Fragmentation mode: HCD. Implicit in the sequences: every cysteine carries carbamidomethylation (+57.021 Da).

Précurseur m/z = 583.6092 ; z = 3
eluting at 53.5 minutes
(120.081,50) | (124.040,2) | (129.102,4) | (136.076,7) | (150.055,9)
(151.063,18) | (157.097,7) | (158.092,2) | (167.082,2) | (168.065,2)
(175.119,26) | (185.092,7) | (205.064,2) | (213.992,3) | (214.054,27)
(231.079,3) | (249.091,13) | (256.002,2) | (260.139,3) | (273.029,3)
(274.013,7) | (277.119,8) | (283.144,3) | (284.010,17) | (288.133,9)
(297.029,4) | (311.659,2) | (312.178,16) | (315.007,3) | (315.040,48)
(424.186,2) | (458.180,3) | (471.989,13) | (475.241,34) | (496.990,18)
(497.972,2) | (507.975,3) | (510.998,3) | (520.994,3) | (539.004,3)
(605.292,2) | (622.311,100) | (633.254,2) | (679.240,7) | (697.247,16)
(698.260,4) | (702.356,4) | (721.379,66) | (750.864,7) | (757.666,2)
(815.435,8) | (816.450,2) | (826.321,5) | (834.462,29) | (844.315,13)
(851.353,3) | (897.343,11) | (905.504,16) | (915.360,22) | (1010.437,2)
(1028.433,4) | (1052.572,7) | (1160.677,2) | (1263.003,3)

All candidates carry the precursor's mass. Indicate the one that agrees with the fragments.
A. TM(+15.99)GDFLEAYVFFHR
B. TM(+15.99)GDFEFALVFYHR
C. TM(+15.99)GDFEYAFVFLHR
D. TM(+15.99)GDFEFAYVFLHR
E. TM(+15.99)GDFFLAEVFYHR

TM(+15.99)GDFEFALVFYHR, option B.

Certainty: high
Identified fragments: 622.311 y4, 721.379 y5, 120.081 imm F, 475.241 y3, 834.462 y6, 175.119 y1, 915.360 b8, 312.178 y2, 905.504 y7, 697.247 b6, 249.091 b2, 844.315 b7, 897.343 b8-H2O, 277.119 internal FE, 185.092 b2-CH4SO, 679.240 b6-H2O, 1052.572 y8, 136.076 imm Y, 750.864 y12 2+, 1028.433 b9, 231.079 b2-H2O, 851.353 b8-CH4SO, 1010.437 b9-H2O, 605.292 y4-NH3, 424.186 internal FEF, 311.659 y4 2+, 205.064 internal M(+15.99)G, 633.254 b6-CH4SO, 158.092 y1-NH3